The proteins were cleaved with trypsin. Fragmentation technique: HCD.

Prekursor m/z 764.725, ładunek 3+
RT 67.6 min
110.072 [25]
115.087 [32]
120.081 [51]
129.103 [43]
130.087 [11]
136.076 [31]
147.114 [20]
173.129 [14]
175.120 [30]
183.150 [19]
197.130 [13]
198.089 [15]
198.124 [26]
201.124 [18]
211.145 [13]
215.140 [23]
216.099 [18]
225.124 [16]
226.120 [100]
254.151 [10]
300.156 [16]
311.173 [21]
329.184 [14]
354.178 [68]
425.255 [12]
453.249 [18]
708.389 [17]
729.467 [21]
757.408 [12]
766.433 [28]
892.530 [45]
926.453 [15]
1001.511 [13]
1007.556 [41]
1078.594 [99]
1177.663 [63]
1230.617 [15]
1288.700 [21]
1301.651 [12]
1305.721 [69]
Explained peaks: 147.114 is y1; 1001.511 is y8; 1230.617 is y11; 1301.651 is y12; 216.099 is b2; 329.184 is b3; 129.103 is y1-H2O; 130.087 is y1-NH3; 198.089 is b2-H2O; 311.173 is b3-H2O; 300.156 is internal GEL; 110.072 is imm H; 120.081 is imm F; 136.076 is imm Y
Call: QSIISYGELASAAHDVFNLEK
Match confidence: very likely, 90%
Formula: C102H158N26O34
Calculated mass: 2291.1434 Da
Explained intensity: 26%
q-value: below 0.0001
Precursor neutral mass: 2291.153 Da